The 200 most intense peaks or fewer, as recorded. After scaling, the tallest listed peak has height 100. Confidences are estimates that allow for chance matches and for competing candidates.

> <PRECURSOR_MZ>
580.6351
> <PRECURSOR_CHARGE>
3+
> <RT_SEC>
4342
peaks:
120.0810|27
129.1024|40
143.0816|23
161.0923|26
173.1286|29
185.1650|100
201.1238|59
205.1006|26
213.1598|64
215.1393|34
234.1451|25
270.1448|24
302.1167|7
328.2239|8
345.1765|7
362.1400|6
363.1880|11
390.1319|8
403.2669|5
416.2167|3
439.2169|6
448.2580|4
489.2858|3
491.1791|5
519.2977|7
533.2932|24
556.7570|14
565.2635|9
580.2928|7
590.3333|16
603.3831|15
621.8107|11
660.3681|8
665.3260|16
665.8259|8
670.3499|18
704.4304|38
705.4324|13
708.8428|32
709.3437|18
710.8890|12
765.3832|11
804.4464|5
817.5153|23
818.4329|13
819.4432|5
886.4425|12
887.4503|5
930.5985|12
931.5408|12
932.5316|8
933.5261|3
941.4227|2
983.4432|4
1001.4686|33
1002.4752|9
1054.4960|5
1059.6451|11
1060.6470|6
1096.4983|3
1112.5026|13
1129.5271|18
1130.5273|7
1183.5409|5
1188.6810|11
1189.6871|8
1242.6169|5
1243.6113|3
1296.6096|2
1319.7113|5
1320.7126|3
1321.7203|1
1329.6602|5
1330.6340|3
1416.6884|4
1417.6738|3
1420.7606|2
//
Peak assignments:
ion	m/z
y3	403.2669
y5	603.3831
y6	704.4304
y7	817.5153
y8	930.5985
y9	1059.6451
y10	1188.6810
y11++	660.3681
y12	1420.7606
y12++	710.8890
y1-H2O	129.1024
b3-H2O	302.1167
a2	161.0923
y6 13C	705.4324
y9 13C	1060.6470
y10 13C	1189.6871
Peptide matches:
#1 STMTMEELLTSLQKK [very high]
Elemental formula: C73H130N18O26S2; Theoretical neutral mass: 1738.8845 Da; Matched intensity: 22%; Bond coverage: 9 of 14; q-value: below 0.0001; Source protein: E3 ubiquitin-protein ligase SHPRH (Shprh, Q7TPQ3); Neutral mass: 1738.883 Da; Residues the ladder does not order: S1-M3, S11-L12, Q13-K15

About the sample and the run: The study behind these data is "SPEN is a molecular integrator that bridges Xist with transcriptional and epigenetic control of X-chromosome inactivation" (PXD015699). Sample from Mus musculus. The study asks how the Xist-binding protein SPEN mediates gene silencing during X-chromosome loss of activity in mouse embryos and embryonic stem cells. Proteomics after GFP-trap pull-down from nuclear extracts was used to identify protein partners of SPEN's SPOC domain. Sample details: material: nuclear extract; extract: GFP-trap immunoprecipitate. Digestion: trypsin. The instrument was Q Exactive HF-X, and the fragmentation method was HCD.